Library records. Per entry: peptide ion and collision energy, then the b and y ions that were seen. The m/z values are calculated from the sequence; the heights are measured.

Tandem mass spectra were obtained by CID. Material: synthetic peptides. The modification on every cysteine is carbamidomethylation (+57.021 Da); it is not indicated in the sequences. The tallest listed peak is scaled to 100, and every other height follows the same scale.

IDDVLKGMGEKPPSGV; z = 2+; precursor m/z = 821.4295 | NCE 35
[958.466, 100] = y10
[456.245, 68] = y5
[1186.614, 56] = b11
[707.374, 55] = y14²⁺
[770.404, 42] = y8
[1086.561, 33] = y11
[443.214, 23] = b4
[584.340, 21] = y6
[713.383, 20] = y7
[872.455, 20] = b8
[649.860, 19] = y13²⁺
[1058.519, 17] = b10
[556.298, 16] = b5
[1199.645, 15] = y12
[600.326, 15] = y12²⁺
[764.887, 14] = y15²⁺
[901.445, 13] = y9
[344.145, 11] = b3
[543.784, 10] = y11²⁺
[741.414, 10] = b7
[929.476, 10] = b9
[684.393, 9] = b6
[762.890, 8] = b15²⁺
[734.379, 7] = b14²⁺
[359.193, 7] = y4
[1283.666, 5] = b12
[642.337, 3] = b12²⁺
[1380.719, 1] = b13
[1413.741, 1] = y14
[1298.714, 1] = y13
[451.226, 1] = y9²⁺
[479.737, 1] = y10²⁺
[465.242, 1] = b9²⁺
[262.140, 1] = y3
[1528.768, 1] = y15

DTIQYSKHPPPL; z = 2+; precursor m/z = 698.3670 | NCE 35
[423.260, 100] = y4
[326.207, 35] = y3
[938.509, 24] = y8
[640.854, 17] = y11²⁺
[775.446, 16] = y7
[1070.526, 14] = b9
[229.155, 14] = y2
[973.474, 11] = b8
[590.330, 10] = y10²⁺
[560.319, 7] = y5
[1066.568, 6] = y9
[533.788, 6] = y9²⁺
[632.820, 6] = b11²⁺
[621.288, 5] = b5
[584.293, 5] = b10²⁺
[688.414, 5] = y6
[458.225, 3] = b4
[836.415, 2] = b7
[708.320, 2] = b6
[535.767, 2] = b9²⁺
[330.166, 1] = b3
[487.241, 1] = b8²⁺
[1167.579, 1] = b10
[217.082, 1] = b2
[1179.652, 1] = y10
[388.227, 1] = y7²⁺

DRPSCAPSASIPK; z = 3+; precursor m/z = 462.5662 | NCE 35
[344.148, 100] = b6²⁺
[350.205, 79] = y7²⁺
[699.404, 61] = y7
[687.288, 38] = b6
[444.282, 16] = y4
[456.220, 11] = b4
[616.251, 10] = b5
[244.166, 7] = y2
[308.629, 7] = b5²⁺
[385.724, 6] = y8²⁺
[571.767, 6] = b11²⁺
[602.351, 6] = y6
[515.225, 6] = b10²⁺
[515.319, 6] = y5
[392.674, 5] = b7²⁺
[436.190, 4] = b8²⁺
[557.782, 3] = y11²⁺
[471.709, 2] = b9²⁺
[357.250, 2] = y3
[770.441, 2] = y8
[272.135, 1] = b2
[620.293, 1] = b12²⁺
[185.098, 1] = b3²⁺
[147.113, 1] = y1
[258.163, 1] = y5²⁺
[635.832, 1] = y12²⁺
[179.128, 1] = y3²⁺
[301.679, 1] = y6²⁺
[1029.442, 1] = b10
[136.571, 1] = b2²⁺
[222.644, 1] = y4²⁺
[871.373, 1] = b8
[942.410, 1] = b9

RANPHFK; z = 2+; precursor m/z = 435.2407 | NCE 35
[576.300, 100] = b5
[288.654, 50] = b5²⁺
[294.181, 40] = y2
[723.369, 38] = b6
[362.188, 28] = b6²⁺
[357.190, 20] = y6²⁺
[342.188, 15] = b3
[528.293, 10] = y4
[147.113, 10] = y1
[642.336, 10] = y5
[713.373, 6] = y6
[439.241, 2] = b4
[228.146, 2] = b2
[431.240, 1] = y3
[220.124, 1] = b4²⁺

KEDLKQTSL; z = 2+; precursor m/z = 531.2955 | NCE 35
[933.489, 100] = y8
[804.446, 93] = y7
[689.419, 86] = y6
[373.172, 81] = b3
[465.748, 71] = b8²⁺
[448.240, 65] = y4
[614.351, 55] = b5
[486.256, 51] = b4
[576.335, 43] = y5
[843.457, 37] = b7
[742.409, 31] = b6
[219.134, 25] = y2
[258.145, 22] = b2
[422.232, 17] = b7²⁺
[320.182, 12] = y3
[467.248, 9] = y8²⁺
[371.708, 6] = b6²⁺
[930.489, 4] = b8
[345.213, 2] = y6²⁺
[402.727, 1] = y7²⁺
[307.679, 1] = b5²⁺

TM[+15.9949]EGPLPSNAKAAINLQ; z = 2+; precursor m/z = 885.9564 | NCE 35
[1126.621, 100] = y11
[812.922, 59] = b16²⁺
[645.291, 44] = b6
[1397.709, 38] = b14
[756.380, 28] = b15²⁺
[1284.625, 14] = b13
[757.457, 12] = y7
[828.494, 11] = y8
[829.376, 9] = b8
[1014.456, 9] = b10
[699.358, 9] = b14²⁺
[1511.752, 8] = b15
[761.915, 8] = y15²⁺
[1142.551, 7] = b11
[374.203, 7] = y3
[697.394, 7] = y14²⁺
[1213.588, 7] = b12
[1393.780, 6] = y14
[1336.758, 6] = y13
[942.537, 6] = y9
[835.433, 5] = y16²⁺
[435.154, 5] = b4
[943.419, 5] = b9
[742.344, 5] = b7
[1522.822, 4] = y15
[642.816, 4] = b13²⁺
[487.287, 4] = y4
[629.362, 3] = y6
[378.133, 3] = b3
[1029.569, 3] = y10
[1624.836, 3] = b16
[620.356, 2] = y12²⁺
[607.298, 2] = b12²⁺
[558.325, 2] = y5
[1239.706, 2] = y12
[260.160, 2] = y2
[532.207, 1] = b5
[515.288, 1] = y10²⁺
[249.090, 1] = b2

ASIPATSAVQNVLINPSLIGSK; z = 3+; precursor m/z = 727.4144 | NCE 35
[955.041, 100] = y19²⁺
[815.462, 7] = y8
[928.546, 6] = y9
[701.419, 6] = y7
[1041.630, 4] = y10
[870.996, 2] = y17²⁺
[906.515, 2] = y18²⁺
[820.473, 2] = y16²⁺
[1011.583, 1] = y20²⁺
[691.904, 1] = y13²⁺
[798.436, 1] = b9
[272.160, 1] = b3
[521.319, 1] = y10²⁺
[464.777, 1] = y9²⁺
[1139.605, 1] = b12
[604.366, 1] = y6
[351.213, 1] = y7²⁺
[1140.699, 1] = y11
[699.367, 1] = b8
[1040.537, 1] = b11
[628.330, 1] = b7
[1252.690, 1] = b13
[926.494, 1] = b10
[517.334, 1] = y5
[408.235, 1] = y8²⁺
[541.298, 1] = b6
[291.166, 1] = y3
[404.250, 1] = y4
[440.250, 1] = b5
[1254.742, 1] = y12
[1365.774, 1] = b14
[1055.099, 1] = y21²⁺
[369.213, 1] = b4
[1479.817, 1] = b15
[1382.800, 1] = y13
[259.171, 1] = y5²⁺
[1481.869, 1] = y14
[234.145, 1] = y2

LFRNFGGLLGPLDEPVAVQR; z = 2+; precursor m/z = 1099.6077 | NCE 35
[1400.769, 100] = b13
[798.447, 74] = y7
[669.404, 32] = y6
[1529.811, 16] = b14
[1180.632, 13] = y11
[1018.583, 7] = b9
[1123.611, 7] = y10
[1293.716, 6] = y12
[1075.605, 5] = b10
[1520.843, 4] = y15
[905.499, 3] = b8
[913.474, 3] = y8
[1781.954, 3] = y17
[1285.742, 3] = b12
[1463.822, 3] = y14
[1667.911, 2] = y16
[1725.932, 2] = b16
[1406.800, 2] = y13
[473.283, 2] = y4
[1796.969, 2] = b17
[1026.558, 2] = y9
[1896.038, 1] = b18
[531.304, 1] = b4
[792.415, 1] = b7
[417.261, 1] = b3
[735.394, 1] = b6
[572.352, 1] = y5
[1172.657, 1] = b11
[402.246, 1] = y3
[678.372, 1] = b5
[834.459, 1] = y16²⁺
[948.523, 1] = b18²⁺
[1012.552, 1] = b19²⁺
[898.988, 1] = b17²⁺
[863.470, 1] = b16²⁺
[1626.864, 1] = b15
[732.414, 1] = y14²⁺
[643.374, 1] = b12²⁺
[765.409, 1] = b14²⁺
[562.309, 1] = y10²⁺
[813.936, 1] = b15²⁺
[700.888, 1] = b13²⁺
[1938.056, 1] = y18
[647.362, 1] = y12²⁺
[538.306, 1] = b10²⁺